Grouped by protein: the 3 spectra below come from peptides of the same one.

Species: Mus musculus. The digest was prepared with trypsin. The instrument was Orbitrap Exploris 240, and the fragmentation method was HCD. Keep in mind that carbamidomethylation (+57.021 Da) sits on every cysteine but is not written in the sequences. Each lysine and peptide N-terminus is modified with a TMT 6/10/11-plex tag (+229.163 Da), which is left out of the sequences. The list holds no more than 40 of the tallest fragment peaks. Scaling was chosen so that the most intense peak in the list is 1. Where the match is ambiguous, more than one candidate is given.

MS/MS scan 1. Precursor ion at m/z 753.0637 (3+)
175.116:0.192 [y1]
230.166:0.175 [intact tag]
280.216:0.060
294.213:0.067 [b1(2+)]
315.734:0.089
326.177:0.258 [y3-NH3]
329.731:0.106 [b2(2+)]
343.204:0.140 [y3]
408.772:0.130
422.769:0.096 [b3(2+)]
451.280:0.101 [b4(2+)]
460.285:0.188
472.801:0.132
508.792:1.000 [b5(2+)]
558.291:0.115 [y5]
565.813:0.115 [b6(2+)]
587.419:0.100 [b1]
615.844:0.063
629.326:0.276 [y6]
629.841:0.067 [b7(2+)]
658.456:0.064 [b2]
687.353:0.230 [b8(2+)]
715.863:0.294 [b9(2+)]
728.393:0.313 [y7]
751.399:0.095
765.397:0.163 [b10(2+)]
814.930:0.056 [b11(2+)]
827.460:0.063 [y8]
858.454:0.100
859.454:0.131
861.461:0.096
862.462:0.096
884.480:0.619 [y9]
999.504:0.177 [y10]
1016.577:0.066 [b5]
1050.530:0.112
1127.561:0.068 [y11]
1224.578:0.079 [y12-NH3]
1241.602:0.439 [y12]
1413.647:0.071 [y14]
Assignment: KAWGN(deam)NQDGVVASQPAR
Confidence: firm

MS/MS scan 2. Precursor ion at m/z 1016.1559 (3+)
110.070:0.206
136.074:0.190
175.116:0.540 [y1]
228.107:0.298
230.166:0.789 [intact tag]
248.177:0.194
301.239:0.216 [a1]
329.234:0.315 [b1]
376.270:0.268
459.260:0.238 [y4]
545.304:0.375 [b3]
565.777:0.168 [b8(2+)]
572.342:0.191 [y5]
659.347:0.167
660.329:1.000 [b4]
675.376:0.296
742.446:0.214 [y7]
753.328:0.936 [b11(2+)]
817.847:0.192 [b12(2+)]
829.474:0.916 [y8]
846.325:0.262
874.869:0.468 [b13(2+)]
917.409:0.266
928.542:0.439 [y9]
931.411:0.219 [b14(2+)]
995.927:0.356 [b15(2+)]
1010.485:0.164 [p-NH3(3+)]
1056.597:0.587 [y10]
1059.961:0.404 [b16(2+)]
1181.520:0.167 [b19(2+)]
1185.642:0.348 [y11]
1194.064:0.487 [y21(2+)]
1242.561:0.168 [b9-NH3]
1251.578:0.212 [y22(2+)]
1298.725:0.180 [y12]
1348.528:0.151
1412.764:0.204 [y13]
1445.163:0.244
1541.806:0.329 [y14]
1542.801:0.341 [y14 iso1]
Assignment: VTN(deam)DARENEMDENLEQVSGIIGNLR
Confidence: firm

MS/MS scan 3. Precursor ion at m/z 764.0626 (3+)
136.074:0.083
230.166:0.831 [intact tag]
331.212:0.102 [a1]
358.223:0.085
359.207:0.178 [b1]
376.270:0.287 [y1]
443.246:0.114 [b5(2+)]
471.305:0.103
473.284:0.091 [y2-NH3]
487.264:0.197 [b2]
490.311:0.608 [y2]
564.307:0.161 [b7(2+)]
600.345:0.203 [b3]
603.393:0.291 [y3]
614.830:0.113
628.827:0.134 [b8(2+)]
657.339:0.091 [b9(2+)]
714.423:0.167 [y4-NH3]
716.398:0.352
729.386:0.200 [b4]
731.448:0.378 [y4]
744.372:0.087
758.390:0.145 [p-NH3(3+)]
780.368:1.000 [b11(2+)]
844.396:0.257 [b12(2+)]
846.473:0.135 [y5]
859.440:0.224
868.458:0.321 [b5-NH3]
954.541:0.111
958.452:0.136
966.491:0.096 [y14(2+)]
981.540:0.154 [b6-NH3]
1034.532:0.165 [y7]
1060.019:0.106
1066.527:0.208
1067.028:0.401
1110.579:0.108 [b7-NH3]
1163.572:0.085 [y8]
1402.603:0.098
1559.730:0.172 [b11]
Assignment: EQLERIEEGMDQINK
Confidence: firm

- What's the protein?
  Synaptosomal-associated protein 25 (Snap25, P60879).

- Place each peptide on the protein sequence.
  EQLERIEEGMDQINK (55-69), KAWGNNQDGVVASQPAR (103-119), VTNDARENEMDENLEQVSGIIGNLR (137-161).

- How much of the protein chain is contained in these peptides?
  Coverage 28% (57/206 residues).